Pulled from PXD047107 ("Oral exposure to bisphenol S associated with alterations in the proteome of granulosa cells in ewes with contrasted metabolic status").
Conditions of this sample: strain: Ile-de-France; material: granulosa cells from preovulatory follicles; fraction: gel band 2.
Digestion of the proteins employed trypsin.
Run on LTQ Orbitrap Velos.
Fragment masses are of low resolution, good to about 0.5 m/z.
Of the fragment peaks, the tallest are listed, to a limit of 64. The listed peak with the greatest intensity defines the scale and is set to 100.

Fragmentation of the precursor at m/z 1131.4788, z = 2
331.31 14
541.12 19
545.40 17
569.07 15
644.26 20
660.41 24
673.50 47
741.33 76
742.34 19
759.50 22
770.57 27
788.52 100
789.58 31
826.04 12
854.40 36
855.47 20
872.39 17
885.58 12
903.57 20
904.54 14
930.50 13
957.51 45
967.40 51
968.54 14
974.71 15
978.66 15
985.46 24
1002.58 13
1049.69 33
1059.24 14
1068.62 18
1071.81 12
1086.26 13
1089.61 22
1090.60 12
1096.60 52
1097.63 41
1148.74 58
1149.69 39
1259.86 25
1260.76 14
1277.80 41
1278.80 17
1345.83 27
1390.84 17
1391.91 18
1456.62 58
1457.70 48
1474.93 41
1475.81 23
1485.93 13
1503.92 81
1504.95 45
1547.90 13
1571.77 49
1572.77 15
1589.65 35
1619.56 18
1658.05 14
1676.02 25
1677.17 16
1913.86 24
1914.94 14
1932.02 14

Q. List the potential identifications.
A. EC[Carbamidomethyl]C[Carbamidomethyl]HGDLLEC[Propionamide]ADDRADLAK
Conf.: fairly high
Next best: -

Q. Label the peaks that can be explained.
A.
m/z 331.31: y3
m/z 644.26: b5
m/z 673.50: y6
m/z 741.33: b6-H2O
m/z 742.34: b6-H2O isotope
m/z 759.50: b6
m/z 770.57: y7-H2O
m/z 788.52: y7
m/z 789.58: y7 isotope
m/z 854.40: b7-H2O
m/z 855.47: b7-H2O isotope
m/z 872.39: b7
m/z 885.58: y8-H2O
m/z 903.57: y8
m/z 904.54: y8 isotope
m/z 967.40: b8-H2O
m/z 968.54: b8-H2O isotope
m/z 974.71: y9
m/z 985.46: b8
m/z 1096.60: b9-H2O
m/z 1097.63: b9-H2O isotope
m/z 1148.74: y10
m/z 1149.69: y10 isotope
m/z 1277.80: y11
m/z 1278.80: y11 isotope
m/z 1390.84: y12
m/z 1391.91: y12 isotope
m/z 1456.62: b12-H2O
m/z 1457.70: b12-H2O isotope
m/z 1474.93: b12
m/z 1475.81: b12 isotope
m/z 1485.93: y13-H2O
m/z 1503.92: y13
m/z 1504.95: y13 isotope
m/z 1571.77: b13-H2O
m/z 1572.77: b13-H2O isotope
m/z 1589.65: b13
m/z 1676.02: y15
m/z 1677.17: y15 isotope
m/z 1913.86: b16-H2O
m/z 1932.02: b16